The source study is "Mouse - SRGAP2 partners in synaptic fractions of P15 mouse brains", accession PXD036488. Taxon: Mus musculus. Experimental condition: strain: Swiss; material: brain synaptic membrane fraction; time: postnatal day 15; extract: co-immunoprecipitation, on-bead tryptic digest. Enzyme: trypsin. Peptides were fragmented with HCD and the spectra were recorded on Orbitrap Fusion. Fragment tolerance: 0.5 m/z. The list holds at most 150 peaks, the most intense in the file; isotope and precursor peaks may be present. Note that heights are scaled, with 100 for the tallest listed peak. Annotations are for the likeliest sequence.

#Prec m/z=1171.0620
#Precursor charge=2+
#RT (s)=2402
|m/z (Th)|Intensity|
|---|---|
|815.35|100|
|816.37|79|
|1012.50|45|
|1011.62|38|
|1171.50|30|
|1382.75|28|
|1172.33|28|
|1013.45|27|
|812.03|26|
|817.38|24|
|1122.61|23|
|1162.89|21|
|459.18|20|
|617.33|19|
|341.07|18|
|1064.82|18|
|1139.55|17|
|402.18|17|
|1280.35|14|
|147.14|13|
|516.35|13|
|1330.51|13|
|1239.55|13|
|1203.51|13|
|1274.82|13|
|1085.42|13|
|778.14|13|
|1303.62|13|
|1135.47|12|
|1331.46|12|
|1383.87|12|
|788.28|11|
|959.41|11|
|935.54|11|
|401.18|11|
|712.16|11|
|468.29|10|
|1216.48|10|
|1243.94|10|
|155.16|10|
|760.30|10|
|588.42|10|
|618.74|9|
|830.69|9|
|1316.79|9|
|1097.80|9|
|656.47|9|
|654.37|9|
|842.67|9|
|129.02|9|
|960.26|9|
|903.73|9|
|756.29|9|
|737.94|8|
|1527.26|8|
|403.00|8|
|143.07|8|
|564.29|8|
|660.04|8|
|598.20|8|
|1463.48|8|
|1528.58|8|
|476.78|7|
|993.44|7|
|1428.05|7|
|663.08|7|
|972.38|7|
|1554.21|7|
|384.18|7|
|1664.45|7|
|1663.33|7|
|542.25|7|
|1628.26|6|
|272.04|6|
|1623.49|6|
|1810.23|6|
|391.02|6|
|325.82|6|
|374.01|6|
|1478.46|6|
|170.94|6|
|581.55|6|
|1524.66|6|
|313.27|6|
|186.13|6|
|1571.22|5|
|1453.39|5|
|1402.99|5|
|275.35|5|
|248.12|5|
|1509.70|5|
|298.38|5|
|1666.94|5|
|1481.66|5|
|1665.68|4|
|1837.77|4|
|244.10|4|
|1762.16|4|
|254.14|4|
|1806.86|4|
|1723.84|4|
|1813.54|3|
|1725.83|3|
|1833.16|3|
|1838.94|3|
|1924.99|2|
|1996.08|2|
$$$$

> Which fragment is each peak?
147.14	y1 +K
248.12	y2 +T
402.18	y4 +PG
459.18	y5 +G
516.35	y6 +G
617.33	y7 +T
815.35	y9 +PT
1011.62	y11 +PV
1139.55	y12 +Q
1382.75	y15 +GSV
1837.77	y20
391.02	b4
959.41	b10
1330.51	b14
129.02	y1-H2O
384.18	y4-H2O
993.44	y11-H2O
1122.61	y12-NH3
654.37	y14-H2O^2+
170.94	b2-H2O
1085.42	b12-H2O
1509.70	b16-NH3
756.29	y16^2+ or b8-NH3
960.26	b10 isotope
1331.46	b14 isotope
1383.87	y15 isotope
1838.94	y20 isotope

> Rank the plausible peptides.
STDSLDGPGEGSVQPVPTTGGPGTK, probability 0.99

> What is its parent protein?
Rho GTPase-activating protein 33 (Arhgap33, Q80YF9), residues 29 to 53.

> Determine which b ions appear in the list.
b4, b10 and b14.

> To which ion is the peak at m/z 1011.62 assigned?
m/z: 1011.62 | Ion: y11 | Description: the last 11 residues (PVPTTGGPGTK), charge 1+

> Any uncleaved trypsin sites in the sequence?
There are none.